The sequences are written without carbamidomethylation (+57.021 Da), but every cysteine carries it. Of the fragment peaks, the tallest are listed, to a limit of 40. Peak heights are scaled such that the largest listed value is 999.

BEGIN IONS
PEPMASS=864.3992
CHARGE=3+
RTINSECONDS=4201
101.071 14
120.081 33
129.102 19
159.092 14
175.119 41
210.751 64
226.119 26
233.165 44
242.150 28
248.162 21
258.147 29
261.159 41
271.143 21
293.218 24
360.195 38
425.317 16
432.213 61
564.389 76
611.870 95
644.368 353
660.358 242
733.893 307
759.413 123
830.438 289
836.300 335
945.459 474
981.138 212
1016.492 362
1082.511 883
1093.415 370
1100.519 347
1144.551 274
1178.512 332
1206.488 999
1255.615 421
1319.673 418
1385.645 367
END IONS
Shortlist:
- (+27.99)-RYDEEDEQLLQQADADVLQER	75%
Interpreted peaks: 101.071 is imm. Q | 175.119 is y1 | 242.150 is internal QL | 432.213 is y3 | 644.368 is y5 | 759.413 is y6 | 830.438 is y7 | 836.300 is b6 | 945.459 is y8 | 1016.492 is y9 | 1093.415 is b8 | 1144.551 is y10 | 1206.488 is b9 | 1255.615 is y11-NH3

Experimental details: Organism: Chlamydomonas reinhardtii. Cells disrupted with glass beads; membrane-enriched pellet solubilized in SDS/Laemmli, stacked in NuPAGE gel, in-gel trypsin digestion; nanoLC-MS/MS on a C18 column with 120-min gradient, Q Exactive HF, label-free. Sample conditions: material: cells, membrane-enriched pellet; treatment: control (UV-B blocked); time: 16 h; medium: High Salt Medium. The peptides result from digestion with trypsin. Measurements were performed with Q Exactive HF as the instrument.